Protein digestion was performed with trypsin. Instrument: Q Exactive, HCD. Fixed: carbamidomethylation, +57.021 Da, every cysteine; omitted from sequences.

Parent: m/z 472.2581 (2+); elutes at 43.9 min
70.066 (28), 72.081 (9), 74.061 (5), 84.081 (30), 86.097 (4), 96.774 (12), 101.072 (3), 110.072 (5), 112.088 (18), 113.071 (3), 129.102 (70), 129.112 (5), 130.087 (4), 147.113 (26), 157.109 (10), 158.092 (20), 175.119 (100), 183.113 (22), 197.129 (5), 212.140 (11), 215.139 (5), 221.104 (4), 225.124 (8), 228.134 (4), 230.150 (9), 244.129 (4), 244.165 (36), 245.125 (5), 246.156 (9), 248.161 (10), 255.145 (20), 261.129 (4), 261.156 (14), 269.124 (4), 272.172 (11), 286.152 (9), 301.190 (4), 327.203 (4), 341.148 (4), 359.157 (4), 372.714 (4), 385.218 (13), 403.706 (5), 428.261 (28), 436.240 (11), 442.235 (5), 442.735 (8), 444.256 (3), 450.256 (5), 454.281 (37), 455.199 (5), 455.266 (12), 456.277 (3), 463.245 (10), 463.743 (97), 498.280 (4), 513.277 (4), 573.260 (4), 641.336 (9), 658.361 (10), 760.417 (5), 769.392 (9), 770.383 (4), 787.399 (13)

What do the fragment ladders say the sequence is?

A neutral mass of 942.502 Da follows from the precursor at m/z 472.2581 with charge 2+.

y ladder from the C-terminus, baseline water + proton = 19.018:
y1 175.119: +156.101 = R
y(n) 658.361: +483.242 = a gap of unknown composition
y(n) 787.399: +129.038 = E
Taking the last y ion from MH+ leaves 156.11 = R

b series, reading in from the N-terminus, initial value a proton (1.007):
b2 286.152: +285.145 = a gap that fits E + R, or V + W (order open)
b3 385.218: +99.066 = V
b4 513.277: +128.059 = Q
b5 641.336: +128.059 = Q
b6 769.392: +128.056 = Q
What remains between the final b ion and the whole peptide (MH+, less water)? 156.11 = R

Matched peptide: REVQQQR. Calculated mass: 942.500 Da.

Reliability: 99%
Labelled peaks:
mz,ion
175.12,y1
463.74,precursor-17^2
158.09,y1-17
112.09,imm R-17
787.40,y6
385.22,b3
157.11,y1-18
463.25,precursor-18^2
658.36,y5
72.08,imm V
769.39,b6
641.34,b5
286.15,b2
129.11,a1
269.12,b2-17
513.28,b4
770.38,y6-17
101.07,imm Q